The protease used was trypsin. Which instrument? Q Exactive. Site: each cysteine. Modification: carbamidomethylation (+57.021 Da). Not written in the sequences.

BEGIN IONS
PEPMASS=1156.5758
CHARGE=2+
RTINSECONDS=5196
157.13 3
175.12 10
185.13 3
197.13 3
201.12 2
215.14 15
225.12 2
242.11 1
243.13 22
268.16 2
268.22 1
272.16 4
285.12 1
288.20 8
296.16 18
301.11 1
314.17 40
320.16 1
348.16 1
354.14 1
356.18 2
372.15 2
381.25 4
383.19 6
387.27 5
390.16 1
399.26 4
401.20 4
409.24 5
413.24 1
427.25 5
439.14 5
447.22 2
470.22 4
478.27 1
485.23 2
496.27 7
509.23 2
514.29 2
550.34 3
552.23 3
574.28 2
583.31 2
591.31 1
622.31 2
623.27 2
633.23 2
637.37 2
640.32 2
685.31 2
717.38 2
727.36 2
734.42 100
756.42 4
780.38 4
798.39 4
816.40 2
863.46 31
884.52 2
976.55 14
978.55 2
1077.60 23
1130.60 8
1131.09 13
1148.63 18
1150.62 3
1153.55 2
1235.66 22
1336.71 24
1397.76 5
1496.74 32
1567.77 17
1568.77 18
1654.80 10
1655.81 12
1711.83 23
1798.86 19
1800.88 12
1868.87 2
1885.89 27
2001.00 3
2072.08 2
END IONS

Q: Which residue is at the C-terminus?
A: Arginine, i.e. R.

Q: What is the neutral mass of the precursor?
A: With 1.00728 as the proton mass, (m/z − 1.00728) × 2 = 2311.137 Da.

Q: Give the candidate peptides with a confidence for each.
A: EIALSSGSACTSATLEPSYVLR (0.99)

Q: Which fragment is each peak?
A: 157.13 -> internal IA-CO, 175.12 -> y1, 185.13 -> internal IA, 201.12 -> internal LS, 215.14 -> a2, 225.12 -> b2-H2O, 243.13 -> b2, 272.16 -> internal ALS, 288.20 -> y2, 296.16 -> b3-H2O, 314.17 -> b3, 348.16 -> internal PSY, 387.27 -> y3, 399.26 -> a4, 409.24 -> b4-H2O, 427.25 -> b4, 447.22 -> internal PSYV, 496.27 -> b5-H2O, 514.29 -> b5, 550.34 -> y4, 583.31 -> b6-H2O, 637.37 -> y5, 717.38 -> y6-NH3, 727.36 -> b8-H2O, 734.42 -> y6, 798.39 -> b9-H2O, 816.40 -> b9, 863.46 -> y7, 976.55 -> y8, 1077.60 -> y9, 1148.63 -> y10, 1235.66 -> y11, 1336.71 -> y12, 1496.74 -> y13, 1567.77 -> y14, 1568.77 -> y14 M+1, 1654.80 -> y15, 1655.81 -> y15 M+1, 1711.83 -> y16, 1798.86 -> y17, 1868.87 -> y18-NH3, 1885.89 -> y18

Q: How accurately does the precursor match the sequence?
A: The calculated value is m/z 1156.5756, and the resulting error is +0.2 ppm.

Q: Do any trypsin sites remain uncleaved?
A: None.